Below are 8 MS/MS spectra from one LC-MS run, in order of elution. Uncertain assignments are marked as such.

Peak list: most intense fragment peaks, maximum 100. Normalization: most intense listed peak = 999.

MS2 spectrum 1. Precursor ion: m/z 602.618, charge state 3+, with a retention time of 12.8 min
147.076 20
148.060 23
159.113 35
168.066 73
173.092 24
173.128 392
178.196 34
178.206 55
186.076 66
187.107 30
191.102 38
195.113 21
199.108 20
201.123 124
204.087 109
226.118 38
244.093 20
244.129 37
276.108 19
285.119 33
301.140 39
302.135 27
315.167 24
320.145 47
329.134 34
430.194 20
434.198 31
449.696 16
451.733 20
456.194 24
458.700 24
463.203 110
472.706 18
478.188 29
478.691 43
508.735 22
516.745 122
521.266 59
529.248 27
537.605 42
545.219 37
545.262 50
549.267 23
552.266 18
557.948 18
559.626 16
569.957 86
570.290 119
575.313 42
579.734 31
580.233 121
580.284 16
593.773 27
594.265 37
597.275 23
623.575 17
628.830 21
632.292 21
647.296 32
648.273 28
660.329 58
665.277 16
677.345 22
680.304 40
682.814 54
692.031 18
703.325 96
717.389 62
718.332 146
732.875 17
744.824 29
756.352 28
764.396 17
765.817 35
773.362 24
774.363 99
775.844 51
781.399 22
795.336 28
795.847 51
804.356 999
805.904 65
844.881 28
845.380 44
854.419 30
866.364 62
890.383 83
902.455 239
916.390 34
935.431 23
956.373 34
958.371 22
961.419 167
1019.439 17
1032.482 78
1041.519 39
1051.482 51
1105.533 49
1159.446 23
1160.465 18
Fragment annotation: 677.345 [y6]; 935.431 [y8 +EE]; 1032.482 [y9 +P]; 516.745 [y9(2+)]; 552.266 [y10(2+) +A]; 632.292 [b6]; 703.325 [b7 +A]; 774.363 [b8 +A]; 844.881 [b16(2+)]; 302.135 [y3-17]; 430.194 [y4-18]; 756.352 [b8-18]; 845.380 [b16(2+) isotope]
Top candidate: TKSEDAAAPEEKTESNV - 0.90

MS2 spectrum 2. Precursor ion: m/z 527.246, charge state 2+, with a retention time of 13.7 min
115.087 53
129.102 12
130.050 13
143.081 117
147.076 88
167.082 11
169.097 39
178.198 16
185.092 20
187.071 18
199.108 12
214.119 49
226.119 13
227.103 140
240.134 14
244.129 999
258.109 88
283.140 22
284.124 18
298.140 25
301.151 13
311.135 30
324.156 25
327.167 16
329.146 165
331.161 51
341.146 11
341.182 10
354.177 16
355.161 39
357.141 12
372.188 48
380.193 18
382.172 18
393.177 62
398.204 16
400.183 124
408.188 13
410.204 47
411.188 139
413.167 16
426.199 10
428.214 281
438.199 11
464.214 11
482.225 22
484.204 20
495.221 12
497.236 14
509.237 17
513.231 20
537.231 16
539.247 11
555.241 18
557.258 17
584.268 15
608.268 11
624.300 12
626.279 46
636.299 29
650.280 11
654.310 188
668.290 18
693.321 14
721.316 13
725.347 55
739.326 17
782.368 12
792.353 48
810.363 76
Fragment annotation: 147.076 [y1 +Q]; 244.129 [y2 +P]; 331.161 [y3 +S]; 428.214 [y4 +P]; 557.258 [y5 +E]; 654.310 [y6 +P]; 725.347 [y7 +A]; 143.081 [b2 +AA]; 214.119 [b3 +A]; 329.146 [b4 +D]; 400.183 [b5 +A]; 497.236 [b6 +P]; 626.279 [b7 +E]; 810.363 [b9 +PS]; 130.050 [y1-17]; 226.119 [y2-18]; 227.103 [y2-17]; 410.204 [y4-18]; 411.188 [y4-17]; 539.247 [y5-18]; 636.299 [y6-18]; 311.135 [b4-18]; 382.172 [b5-18]; 608.268 [b7-18]; 792.353 [b9-18]; 115.087 [a2]; 301.151 [a4]; 372.188 [a5]; 782.368 [a9]; 167.082 [int PS-18]; 169.097 [int AP]; 185.092 [int PS]; 187.071 [int AD]; 258.109 [int AAD]; 284.124 [int DAP]; 298.140 [int APE]; 324.156 [int PEP]; 355.161 [int ADAP]; 413.167 [int DAPE]
Top candidate: AAADAPEPSPQ - 0.99

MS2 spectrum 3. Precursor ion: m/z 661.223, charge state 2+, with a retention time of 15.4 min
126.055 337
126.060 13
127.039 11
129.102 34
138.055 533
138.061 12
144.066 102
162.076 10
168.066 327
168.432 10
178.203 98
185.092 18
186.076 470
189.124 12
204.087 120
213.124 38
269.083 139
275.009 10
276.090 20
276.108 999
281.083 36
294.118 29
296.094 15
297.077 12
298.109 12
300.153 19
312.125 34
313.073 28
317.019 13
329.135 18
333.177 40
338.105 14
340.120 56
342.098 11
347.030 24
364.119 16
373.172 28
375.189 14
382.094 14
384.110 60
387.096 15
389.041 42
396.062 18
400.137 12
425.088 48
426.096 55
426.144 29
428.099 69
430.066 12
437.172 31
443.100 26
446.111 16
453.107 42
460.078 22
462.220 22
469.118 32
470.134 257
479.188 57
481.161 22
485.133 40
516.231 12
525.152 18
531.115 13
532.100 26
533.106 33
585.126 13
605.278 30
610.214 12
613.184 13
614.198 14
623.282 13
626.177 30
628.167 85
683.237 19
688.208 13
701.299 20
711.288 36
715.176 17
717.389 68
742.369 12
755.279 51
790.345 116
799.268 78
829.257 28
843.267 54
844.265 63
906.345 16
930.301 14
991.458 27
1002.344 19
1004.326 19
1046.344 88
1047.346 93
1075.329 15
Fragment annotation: none
Top candidate: unassigned

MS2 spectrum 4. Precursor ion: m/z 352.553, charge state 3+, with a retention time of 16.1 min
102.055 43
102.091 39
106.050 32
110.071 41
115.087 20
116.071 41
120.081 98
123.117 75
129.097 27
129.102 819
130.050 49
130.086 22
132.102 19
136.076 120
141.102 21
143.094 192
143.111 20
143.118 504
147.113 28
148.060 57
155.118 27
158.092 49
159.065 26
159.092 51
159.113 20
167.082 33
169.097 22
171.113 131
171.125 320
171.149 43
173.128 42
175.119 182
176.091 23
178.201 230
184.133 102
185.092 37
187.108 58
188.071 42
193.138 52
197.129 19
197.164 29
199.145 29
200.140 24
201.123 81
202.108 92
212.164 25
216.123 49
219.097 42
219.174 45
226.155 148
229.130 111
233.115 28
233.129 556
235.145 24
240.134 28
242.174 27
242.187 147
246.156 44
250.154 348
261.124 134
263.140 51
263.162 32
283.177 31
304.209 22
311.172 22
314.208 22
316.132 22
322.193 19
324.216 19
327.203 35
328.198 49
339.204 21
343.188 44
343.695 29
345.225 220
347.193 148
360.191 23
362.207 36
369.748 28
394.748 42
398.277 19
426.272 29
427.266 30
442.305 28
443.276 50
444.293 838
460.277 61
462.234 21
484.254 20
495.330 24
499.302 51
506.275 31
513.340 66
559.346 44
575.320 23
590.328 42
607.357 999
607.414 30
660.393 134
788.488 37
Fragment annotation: 148.060 [y1 +E]; 219.097 [y2 +A]; 347.193 [y3 +K]; 460.277 [y4 +I]; 559.346 [y5 +V]; 660.393 [y6 +T]; 788.488 [y7 +K]; 394.748 [y7(2+)]; 443.276 [y8(2+) +P]; 171.113 [b2 +AV]; 130.050 [y1-18]; 250.154 [b3-18]; 143.118 [a2]; 102.055 [imm. E]
Top candidate: AVPKTVIKAE - 0.99

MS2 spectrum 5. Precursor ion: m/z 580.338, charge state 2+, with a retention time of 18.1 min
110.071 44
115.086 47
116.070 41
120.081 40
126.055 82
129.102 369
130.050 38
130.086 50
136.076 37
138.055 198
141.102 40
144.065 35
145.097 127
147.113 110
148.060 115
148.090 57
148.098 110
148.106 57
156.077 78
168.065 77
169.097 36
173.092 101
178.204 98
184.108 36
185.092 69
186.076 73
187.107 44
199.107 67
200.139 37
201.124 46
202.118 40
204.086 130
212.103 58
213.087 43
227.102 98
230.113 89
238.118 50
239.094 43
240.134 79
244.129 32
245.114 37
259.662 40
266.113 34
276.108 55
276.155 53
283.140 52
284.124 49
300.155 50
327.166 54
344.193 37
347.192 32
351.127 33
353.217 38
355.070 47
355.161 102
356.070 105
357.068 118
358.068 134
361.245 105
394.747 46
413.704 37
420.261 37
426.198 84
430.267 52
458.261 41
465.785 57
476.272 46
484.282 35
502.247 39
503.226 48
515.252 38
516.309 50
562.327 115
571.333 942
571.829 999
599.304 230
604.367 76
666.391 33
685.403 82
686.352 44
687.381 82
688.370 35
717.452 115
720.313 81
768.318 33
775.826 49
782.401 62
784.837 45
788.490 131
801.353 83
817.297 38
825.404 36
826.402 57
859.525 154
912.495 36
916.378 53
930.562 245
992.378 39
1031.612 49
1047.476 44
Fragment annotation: 147.113 [y1 +K]; 361.245 [y3 +TI]; 476.272 [y4 +D]; 604.367 [y5 +K]; 717.452 [y6 +L]; 788.490 [y7 +A]; 394.747 [y7(2+)]; 859.525 [y8 +A]; 430.267 [y8(2+)]; 930.562 [y9 +A]; 465.785 [y9(2+)]; 1031.612 [y10 +T]; 516.309 [y10(2+)]; 230.113 [b2 +QT]; 129.102 [y1-18]; 130.086 [y1-17]; 458.261 [y4-18]; 212.103 [b2-18]; 213.087 [b2-17]; 283.140 [b3-18]; 284.124 [b3-17]; 355.161 [b4-17]; 426.198 [b5-17]; 666.391 [b7-18]; 782.401 [b8-17]; 202.118 [a2]; 571.333 [p-18(2+)]; 571.829 [p-17(2+)]; 145.097 [int TA-28]; 173.092 [int TA]; 244.129 [int KD]
Top candidate: QTAAALKDTIK - 0.90

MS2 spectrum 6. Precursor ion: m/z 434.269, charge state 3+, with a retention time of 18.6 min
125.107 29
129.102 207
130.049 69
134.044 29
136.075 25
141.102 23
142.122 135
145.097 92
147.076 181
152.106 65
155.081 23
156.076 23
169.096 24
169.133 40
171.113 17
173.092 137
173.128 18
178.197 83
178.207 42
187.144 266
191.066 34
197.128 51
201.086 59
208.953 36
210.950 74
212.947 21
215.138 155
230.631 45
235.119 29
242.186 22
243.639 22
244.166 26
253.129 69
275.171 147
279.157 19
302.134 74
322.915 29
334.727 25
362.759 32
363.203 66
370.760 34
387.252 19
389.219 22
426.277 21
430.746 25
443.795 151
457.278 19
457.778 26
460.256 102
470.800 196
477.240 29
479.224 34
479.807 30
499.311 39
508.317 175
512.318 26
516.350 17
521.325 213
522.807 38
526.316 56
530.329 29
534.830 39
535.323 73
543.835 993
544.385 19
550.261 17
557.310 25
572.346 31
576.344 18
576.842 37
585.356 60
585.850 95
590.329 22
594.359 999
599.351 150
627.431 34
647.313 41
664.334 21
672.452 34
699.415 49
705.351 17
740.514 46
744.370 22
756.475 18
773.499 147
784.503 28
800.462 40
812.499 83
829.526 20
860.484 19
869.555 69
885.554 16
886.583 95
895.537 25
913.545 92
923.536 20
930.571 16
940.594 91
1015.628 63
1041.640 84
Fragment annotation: 147.076 [y1 +Q]; 275.171 [y2 +K]; 516.350 [y4 +KL]; 672.452 [y5 +R]; 773.499 [y6 +T]; 387.252 [y6(2+)]; 886.583 [y7 +I]; 443.795 [y7(2+)]; 1015.628 [y8 +E]; 508.317 [y8(2+)]; 543.835 [y9(2+) +A]; 594.359 [y10(2+) +T]; 215.138 [b2 +LT]; 913.545 [b8]; 457.278 [b8(2+)]; 130.049 [y1-17]; 756.475 [y6-17]; 869.555 [y7-17]; 499.311 [y8-18(2+)]; 534.830 [y9-18(2+)]; 535.323 [y9-17(2+)]; 585.356 [y10-18(2+)]; 585.850 [y10-17(2+)]; 197.128 [b2-18]; 895.537 [b8-18]; 187.144 [a2]; 885.554 [a8]; 145.097 [int TA-28]; 155.081 [int TA-18]; 173.092 [int TA]; 201.086 [int AE]; 242.186 [int KL]; 302.134 [int TAE]
Top candidate: LTAEITRKLKQ - 0.99

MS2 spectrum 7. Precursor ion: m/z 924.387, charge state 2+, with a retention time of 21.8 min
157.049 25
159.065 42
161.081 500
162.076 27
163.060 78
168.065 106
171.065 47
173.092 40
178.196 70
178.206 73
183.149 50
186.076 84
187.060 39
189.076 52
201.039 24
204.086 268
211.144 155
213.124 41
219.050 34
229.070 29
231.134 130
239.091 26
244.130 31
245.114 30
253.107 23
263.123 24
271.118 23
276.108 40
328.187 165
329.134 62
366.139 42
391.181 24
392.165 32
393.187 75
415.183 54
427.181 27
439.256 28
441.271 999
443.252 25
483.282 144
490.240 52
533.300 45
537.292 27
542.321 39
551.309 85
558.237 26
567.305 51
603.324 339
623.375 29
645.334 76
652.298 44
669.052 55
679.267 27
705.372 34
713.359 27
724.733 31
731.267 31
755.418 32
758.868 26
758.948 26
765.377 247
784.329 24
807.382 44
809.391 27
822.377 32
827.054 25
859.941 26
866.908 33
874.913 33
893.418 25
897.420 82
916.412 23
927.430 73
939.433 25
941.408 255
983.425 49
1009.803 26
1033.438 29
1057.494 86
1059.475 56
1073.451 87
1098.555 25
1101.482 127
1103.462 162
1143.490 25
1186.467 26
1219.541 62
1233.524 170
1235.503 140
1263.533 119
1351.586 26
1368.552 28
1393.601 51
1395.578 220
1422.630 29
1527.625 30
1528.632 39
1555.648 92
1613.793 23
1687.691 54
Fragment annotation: none
Top candidate: no confident match

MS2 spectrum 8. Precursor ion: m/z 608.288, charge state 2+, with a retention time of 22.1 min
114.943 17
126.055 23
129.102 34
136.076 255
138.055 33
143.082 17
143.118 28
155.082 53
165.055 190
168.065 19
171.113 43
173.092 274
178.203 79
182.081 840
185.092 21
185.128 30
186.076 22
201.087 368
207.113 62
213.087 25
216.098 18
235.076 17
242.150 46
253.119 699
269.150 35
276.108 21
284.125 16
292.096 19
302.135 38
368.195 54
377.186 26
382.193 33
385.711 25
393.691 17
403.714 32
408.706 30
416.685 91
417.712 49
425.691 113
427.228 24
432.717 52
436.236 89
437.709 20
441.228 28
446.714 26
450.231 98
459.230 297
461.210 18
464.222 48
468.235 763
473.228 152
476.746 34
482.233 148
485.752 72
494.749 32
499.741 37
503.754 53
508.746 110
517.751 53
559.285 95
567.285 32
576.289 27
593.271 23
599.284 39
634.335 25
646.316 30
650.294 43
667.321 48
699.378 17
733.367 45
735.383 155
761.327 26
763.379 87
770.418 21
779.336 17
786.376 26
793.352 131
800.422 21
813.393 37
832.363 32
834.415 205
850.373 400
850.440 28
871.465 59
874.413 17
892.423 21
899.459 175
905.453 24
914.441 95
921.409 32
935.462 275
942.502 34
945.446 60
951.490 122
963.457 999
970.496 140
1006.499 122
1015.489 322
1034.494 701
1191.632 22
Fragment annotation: 182.081 [y1 +Y]; 253.119 [y2 +A]; 813.393 [y7]; 914.441 [y8 +T]; 1015.489 [y9 +T]; 201.087 [b2 +AE]; 302.135 [b3 +T]; 559.285 [b5 +TR]; 646.316 [b6 +S]; 793.352 [b7 +M(+15.99)]; 850.373 [b8 +G]; 425.691 [b8(2+)]; 963.457 [b9 +L]; 482.233 [b9(2+)]; 1034.494 [b10 +A]; 517.751 [b10(2+)]; 850.440 [y8-64]; 951.490 [y9-64]; 284.125 [b3-18]; 786.376 [b8-64]; 832.363 [b8-18]; 416.685 [b8-18(2+)]; 899.459 [b9-64]; 945.446 [b9-18]; 473.228 [b9-18(2+)]; 970.496 [b10-64]; 508.746 [b10-18(2+)]; 173.092 [a2]; 935.462 [a9]; 1006.499 [a10]; 576.289 [p-64(2+)]; 599.284 [p-18(2+)]; 143.118 [int GL-28]; 171.113 [int GL]; 185.128 [int LA]; 235.076 [int SM(+15.99)]; 242.150 [int GLA]; 292.096 [int SM(+15.99)G]; 136.076 [imm. Y]
Top candidate: AETTRSM(+15.99)GLAY - 0.99

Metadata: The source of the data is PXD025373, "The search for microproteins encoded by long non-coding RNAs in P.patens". organism=Physcomitrium patens. Peptidomic mass spectrometry of the moss Physcomitrella patens was used to validate translation of small open reading frames predicted in long non-coding RNAs. Sample conditions: material: gametophore; extract: endogenous peptides. No protease was used to prepare these peptides. Precursors were fragmented using HCD; instrument: Q Exactive HF.